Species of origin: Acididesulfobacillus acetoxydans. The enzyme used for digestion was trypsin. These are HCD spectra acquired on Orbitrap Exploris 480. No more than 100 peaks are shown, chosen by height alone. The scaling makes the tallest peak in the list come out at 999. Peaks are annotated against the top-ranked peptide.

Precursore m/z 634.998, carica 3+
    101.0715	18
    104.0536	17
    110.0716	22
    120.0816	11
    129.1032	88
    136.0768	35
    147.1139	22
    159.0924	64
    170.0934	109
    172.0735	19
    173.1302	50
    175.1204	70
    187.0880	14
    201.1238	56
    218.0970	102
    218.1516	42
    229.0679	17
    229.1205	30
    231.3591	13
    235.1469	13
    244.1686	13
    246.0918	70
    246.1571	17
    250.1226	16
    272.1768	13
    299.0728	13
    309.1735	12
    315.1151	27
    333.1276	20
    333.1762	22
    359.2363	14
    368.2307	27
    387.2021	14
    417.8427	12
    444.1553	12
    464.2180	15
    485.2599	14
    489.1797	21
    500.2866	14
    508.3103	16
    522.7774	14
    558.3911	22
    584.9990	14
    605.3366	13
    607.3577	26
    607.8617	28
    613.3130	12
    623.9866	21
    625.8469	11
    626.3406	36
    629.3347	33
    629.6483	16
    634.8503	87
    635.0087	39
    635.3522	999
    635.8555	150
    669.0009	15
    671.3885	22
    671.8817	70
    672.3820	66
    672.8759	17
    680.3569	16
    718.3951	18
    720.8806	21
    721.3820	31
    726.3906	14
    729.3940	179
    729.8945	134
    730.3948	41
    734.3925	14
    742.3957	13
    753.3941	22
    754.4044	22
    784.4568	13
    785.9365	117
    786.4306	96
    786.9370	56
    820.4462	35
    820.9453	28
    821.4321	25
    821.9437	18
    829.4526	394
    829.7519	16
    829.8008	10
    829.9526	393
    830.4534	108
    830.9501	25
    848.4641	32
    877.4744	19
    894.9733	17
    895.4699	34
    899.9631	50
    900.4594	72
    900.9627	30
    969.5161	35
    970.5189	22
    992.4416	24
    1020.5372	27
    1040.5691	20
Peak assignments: y1 +R 175.12, y4 +RVK 558.39, y10(2+) 607.36, y11(2+) +E 671.88, y12(2+) +D 729.39, y13(2+) +I 785.94, y14(2+) +S 829.45, y15(2+) +M 894.97, b2 +NM 246.09, b3 +S 333.13, y12-NH3(2+) 720.88, y14-H2O(2+) 820.45, b2-NH3 229.07, b3-H2O 315.12, a2 218.10, int. SI-CO 173.13, int. SI 201.12, int. ID 229.12, immonium Q 101.07, immonium M 104.05, y10(2+) 13C 607.86, y11(2+) 13C 672.38, y12-NH3(2+) 13C 721.38, y12(2+) 13C 729.89, y12(2+) 13C2 730.39, y14-H2O(2+) 13C 820.95, y14(2+) 13C 829.95, y14(2+) 13C2 830.45, y14(2+) 13C3 830.95, y15(2+) 13C 895.47
Candidate: NMSIDEQALEVDRVKR
Chance of being right: 0.99
Runners-up: none
Mods: none
Chemical formula: C78H135N25O28S
Monoisotopic mass: 1901.9629 Da
Explained intensity: 44%
Backbone bonds with an ion: 8 of 15
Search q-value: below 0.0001
Organism: Acididesulfobacillus acetoxydans
Neutral mass: 1901.972 Da